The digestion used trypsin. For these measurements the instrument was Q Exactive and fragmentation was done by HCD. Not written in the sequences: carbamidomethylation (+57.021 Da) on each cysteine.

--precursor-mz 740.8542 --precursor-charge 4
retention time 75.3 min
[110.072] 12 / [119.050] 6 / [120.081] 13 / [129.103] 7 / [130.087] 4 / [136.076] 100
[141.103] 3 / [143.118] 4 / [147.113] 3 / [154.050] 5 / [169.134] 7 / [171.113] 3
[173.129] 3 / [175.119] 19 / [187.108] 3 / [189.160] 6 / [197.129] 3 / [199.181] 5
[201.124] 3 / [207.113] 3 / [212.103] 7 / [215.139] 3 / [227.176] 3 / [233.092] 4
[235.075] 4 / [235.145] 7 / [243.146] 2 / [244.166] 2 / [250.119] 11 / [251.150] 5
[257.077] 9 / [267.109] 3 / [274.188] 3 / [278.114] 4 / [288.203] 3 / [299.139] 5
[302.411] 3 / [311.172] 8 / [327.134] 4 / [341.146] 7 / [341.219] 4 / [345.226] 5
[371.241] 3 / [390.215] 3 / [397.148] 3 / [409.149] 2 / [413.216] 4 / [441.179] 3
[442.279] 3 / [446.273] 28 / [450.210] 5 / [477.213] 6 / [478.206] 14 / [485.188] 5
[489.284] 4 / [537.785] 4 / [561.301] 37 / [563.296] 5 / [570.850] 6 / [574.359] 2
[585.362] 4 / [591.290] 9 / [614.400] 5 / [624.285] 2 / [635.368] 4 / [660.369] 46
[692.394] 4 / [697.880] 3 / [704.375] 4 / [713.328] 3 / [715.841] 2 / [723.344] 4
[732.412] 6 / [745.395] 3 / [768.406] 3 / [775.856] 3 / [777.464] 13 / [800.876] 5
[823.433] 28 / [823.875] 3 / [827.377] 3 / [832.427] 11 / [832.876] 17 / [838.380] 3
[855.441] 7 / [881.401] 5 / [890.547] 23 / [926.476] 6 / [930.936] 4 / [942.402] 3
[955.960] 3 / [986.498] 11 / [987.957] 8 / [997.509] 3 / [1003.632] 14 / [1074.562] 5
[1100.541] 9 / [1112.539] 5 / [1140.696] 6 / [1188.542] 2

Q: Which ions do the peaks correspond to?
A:
110.07: immonium H
120.08: immonium F
136.08: immonium Y
143.12: int GL-CO
169.13: int PV-CO
171.11: int GL
175.12: y1+
197.13: int PV
235.08: b2+
250.12: int NY-CO
251.15: int IH
274.19: y2+
278.11: int NY
299.14: int YY-CO
311.17: int PVN
327.13: int YY
345.23: y3+
390.22: int K[+114.0429]F
397.15: int HSGD
413.22: b3-CH4SO+
441.18: int NYY
446.27: y4+
477.21: b3+
489.28: int K[+114.0429]FV
561.30: y5+
624.29: b4+
660.37: y6+
713.33: b18+++
723.34: b5+
823.43: y7+
823.88: b14-H2O++
832.88: b14++
838.38: b6+
881.40: b15++
930.94: b16++
986.50: y8+
987.96: b17++
1100.54: y9+

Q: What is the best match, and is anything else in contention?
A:
1. SM[+15.9949]K[+114.0429]FVDGLM[+15.9949]IHSGDPVNYYVDTAVR, 0.99

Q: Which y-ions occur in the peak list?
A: y1, y2, y3, y4, y5, y6, y7, y8 and y9.

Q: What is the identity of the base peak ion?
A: Assignment for m/z 136.076: immonium Y, i.e. the immonium ion of tyrosine.